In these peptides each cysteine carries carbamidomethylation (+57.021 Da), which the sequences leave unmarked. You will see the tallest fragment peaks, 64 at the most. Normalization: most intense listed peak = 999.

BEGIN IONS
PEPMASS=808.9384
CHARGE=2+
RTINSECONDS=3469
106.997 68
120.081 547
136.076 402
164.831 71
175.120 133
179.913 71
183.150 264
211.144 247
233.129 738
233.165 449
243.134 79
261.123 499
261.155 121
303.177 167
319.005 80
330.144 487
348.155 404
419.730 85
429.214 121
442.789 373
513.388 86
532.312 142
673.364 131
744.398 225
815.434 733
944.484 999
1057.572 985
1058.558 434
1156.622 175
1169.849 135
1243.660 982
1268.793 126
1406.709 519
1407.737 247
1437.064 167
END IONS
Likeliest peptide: IPYSVIEAAQLEGAR
Posterior probability: 0.99
Alternative assignments: none found
Modified residues: none
Elemental formula: C72H117N19O23
Precursor mass error: +3.3 ppm
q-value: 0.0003
Protein match: ABC transmembrane type-1 domain-containing protein (HMPREF9195_01392, A0AA87NLK9)
Precursor neutral mass: 1615.862 Da
Ion assignments:
136.076  immonium Y
175.120  y1
183.150  a2
211.144  b2
233.129  internal-PY-CO
243.134  internal-IE
261.123  internal-PY
303.177  y3
330.144  internal-PYS-H2O
348.155  internal-PYS
673.364  y6
744.398  y7
815.434  y8
944.484  y9
1057.572  y10
1156.622  y11
1243.660  y12
1406.709  y13

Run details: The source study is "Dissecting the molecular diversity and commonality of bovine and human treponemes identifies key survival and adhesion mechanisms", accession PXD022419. Recorded for this sample: material: cell pellet. Enzyme: trypsin. The instrument in this experiment was Q Exactive.